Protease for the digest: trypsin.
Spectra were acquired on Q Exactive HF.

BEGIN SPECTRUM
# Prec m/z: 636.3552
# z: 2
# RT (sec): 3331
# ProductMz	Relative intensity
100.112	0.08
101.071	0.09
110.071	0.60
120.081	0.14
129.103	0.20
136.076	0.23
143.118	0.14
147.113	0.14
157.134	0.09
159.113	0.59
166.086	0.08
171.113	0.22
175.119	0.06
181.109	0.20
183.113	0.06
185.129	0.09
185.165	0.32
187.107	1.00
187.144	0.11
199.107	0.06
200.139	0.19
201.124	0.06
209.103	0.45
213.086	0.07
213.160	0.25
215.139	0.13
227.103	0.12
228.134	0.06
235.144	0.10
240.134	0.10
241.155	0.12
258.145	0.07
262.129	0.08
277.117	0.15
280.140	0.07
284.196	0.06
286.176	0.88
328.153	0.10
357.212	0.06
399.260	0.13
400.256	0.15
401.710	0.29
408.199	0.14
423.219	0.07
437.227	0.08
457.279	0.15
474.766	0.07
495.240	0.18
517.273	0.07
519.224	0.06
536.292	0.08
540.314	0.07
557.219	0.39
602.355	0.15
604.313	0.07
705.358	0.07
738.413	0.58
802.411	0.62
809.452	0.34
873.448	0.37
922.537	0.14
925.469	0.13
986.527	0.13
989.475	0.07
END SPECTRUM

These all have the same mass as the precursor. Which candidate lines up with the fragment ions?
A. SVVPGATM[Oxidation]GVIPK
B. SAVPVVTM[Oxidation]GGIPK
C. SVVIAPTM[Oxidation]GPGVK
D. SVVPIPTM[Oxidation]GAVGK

Candidate C, SVVIAPTM[Oxidation]GPGVK. Ion matches (b and y): 4 for A, 2 for B, 13 for C and 4 for D.

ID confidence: 0.99
Matched peaks:
ion	m/z
y1-H2O	129.10
y1	147.11
a2	159.11
b2	187.11
int VIA	284.20
b3	286.18
b4	399.26
y4	400.26
y8++	401.71
y9++	437.23
y5	457.28
y6-CH4SO	540.31
y6	604.31
y7	705.36
y8-CH4SO	738.41
y8	802.41
y9-CH4SO	809.45
y9	873.45
y10-CH4SO	922.54
y10	986.53